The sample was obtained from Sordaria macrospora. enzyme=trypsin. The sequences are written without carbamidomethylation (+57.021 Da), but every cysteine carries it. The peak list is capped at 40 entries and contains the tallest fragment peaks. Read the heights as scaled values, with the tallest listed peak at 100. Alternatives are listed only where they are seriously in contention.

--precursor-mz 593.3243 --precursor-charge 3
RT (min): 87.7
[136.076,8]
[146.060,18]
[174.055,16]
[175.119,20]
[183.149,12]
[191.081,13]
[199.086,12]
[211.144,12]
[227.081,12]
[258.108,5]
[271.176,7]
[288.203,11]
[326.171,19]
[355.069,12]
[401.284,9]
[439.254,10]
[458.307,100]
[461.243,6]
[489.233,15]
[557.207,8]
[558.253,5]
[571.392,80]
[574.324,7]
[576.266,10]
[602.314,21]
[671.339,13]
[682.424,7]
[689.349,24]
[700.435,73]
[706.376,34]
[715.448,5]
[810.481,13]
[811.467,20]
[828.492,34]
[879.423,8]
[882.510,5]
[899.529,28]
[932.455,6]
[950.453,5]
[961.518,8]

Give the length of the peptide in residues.
The peptide has 15 residues.

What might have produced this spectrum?
IPIDYSW(+3.99)AQELGLIR [strong]

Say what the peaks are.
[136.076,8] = imm. Y
[146.060,18] = ?
[174.055,16] = ?
[175.119,20] = y1
[183.149,12] = a2
[191.081,13] = ?
[199.086,12] = ?
[211.144,12] = b2
[227.081,12] = ?
[258.108,5] = int QE
[271.176,7] = y2-NH3
[288.203,11] = y2
[326.171,19] = int PID
[355.069,12] = ?
[401.284,9] = y3
[439.254,10] = b4
[458.307,100] = y4
[461.243,6] = ?
[489.233,15] = int PIDY
[557.207,8] = ?
[558.253,5] = ?
[571.392,80] = y5
[574.324,7] = a5
[576.266,10] = int PIDYS
[602.314,21] = b5
[671.339,13] = b6-H2O
[682.424,7] = y6-H2O
[689.349,24] = b6
[700.435,73] = y6
[706.376,34] = ?
[715.448,5] = ?
[810.481,13] = y7-H2O
[811.467,20] = y7-NH3
[828.492,34] = y7
[879.423,8] = b7
[882.510,5] = y8-NH3
[899.529,28] = y8
[932.455,6] = b8-H2O
[950.453,5] = b8
[961.518,8] = ?

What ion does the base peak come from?
The ion observed at m/z 458.307 is y4. It represents the last 4 residues (GLIR), charge 1+.